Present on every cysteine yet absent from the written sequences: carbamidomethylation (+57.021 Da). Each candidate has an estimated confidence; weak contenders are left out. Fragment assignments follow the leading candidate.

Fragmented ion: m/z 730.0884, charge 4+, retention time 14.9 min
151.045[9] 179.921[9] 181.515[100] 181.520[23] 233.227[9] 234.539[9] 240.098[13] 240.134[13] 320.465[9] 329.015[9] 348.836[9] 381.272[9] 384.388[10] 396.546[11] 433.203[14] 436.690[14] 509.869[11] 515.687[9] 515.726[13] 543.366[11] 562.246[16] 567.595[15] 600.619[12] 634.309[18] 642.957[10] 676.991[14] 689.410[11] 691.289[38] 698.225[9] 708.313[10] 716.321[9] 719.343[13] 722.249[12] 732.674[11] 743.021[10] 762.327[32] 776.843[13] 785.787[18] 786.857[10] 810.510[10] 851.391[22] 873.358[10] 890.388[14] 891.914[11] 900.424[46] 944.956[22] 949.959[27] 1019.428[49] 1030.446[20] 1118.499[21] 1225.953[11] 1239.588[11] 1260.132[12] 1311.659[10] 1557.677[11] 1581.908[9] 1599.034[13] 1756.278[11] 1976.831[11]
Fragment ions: 433.203 (y3 +EER), 562.246 (y4 +E), 691.289 (y5 +E), 762.327 (y6 +A), 890.388 (y7 +Q), 1019.428 (y8 +E), 1118.499 (y9 +V), 1030.446 (b10), 515.726 (b10²⁺), 786.857 (b15²⁺), 567.595 (b16³⁺ +Q), 900.424 (b17²⁺ +V), 600.619 (b17³⁺), 949.959 (b18²⁺ +V), 719.343 (b20³⁺ +EQ), 743.021 (b21³⁺ +A), 873.358 (y7-NH3), 436.690 (y7-H2O²⁺), 240.134 (b2-H2O), 891.914 (b17-NH3²⁺)
Match: EKEGGGSQEQPSKTEQVVEQAEEEER, very likely
Molecular formula: C117H189N35O52; Error: +0.8 ppm; Matched intensity: 42%; Bonds covered: 10 of 25; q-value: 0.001; From protein: Rab proteins geranylgeranyltransferase component A (CHLRE_10g425550v5, A0A2K3D9H1); Location: 436-461; Precursor neutral mass: 2916.324 Da

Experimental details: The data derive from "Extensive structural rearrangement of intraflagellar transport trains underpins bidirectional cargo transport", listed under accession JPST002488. Sample source (organism): Chlamydomonas reinhardtii. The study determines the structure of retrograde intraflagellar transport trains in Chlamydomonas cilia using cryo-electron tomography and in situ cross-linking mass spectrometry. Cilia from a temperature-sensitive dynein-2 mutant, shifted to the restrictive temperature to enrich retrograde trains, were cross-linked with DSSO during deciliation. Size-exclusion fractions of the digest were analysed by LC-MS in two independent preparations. Conditions of this sample: strain: CC-4422 (dhc1b-3, mt+); genotype: dhc1b-3 temperature-sensitive dynein-2 heavy chain mutant; material: cilia; treatment: 34 °C for 10 hours, in situ DSSO cross-linking; medium: Tris-acetate-phosphate (TAP); extract: DSSO cross-linked peptides, size exclusion chromatography fraction; fraction: SEC B2. For digestion, trypsin was used. Instrument | Orbitrap Eclipse.